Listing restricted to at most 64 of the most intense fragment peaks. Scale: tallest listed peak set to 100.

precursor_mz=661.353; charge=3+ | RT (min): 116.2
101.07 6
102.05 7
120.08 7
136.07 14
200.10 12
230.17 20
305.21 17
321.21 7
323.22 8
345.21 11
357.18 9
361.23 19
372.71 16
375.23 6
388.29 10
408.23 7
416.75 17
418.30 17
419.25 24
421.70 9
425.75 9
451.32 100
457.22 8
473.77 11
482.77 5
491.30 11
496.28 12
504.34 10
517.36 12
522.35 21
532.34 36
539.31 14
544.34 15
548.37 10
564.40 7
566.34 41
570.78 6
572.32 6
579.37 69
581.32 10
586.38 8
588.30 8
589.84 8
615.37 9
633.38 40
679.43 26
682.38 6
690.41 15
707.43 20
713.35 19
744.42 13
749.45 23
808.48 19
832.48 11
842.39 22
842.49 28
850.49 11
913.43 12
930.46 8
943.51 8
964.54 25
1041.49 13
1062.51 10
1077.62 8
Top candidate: (+304.21)-GS(+79.97)LAEAQVYLDK(+304.21) (95%)
PTMs: a TMTpro tag on the N-terminus, phosphorylation on S2 and a TMTpro tag on K12
Theoretical neutral mass: 1981.0419 Da
Explained intensity: 34%
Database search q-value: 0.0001
Stretches of unproven order: G1-A4
Peak labels: 101.07 (imm. Q), 102.05 (imm. E), 136.07 (imm. Y), 305.21 (tag ion), 451.32 (y1), 544.34 (b3-H3PO4), 566.34 (y2), 615.37 (b4-H3PO4), 679.43 (y3), 713.35 (b4), 744.42 (b5-H3PO4), 842.39 (b5), 842.49 (y4), 913.43 (b6), 943.51 (b7-H3PO4), 1041.49 (b7)

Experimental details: Recorded for this sample: fraction: 7. Enzyme used for proteolysis: trypsin. Method used for fragmentation: HCD.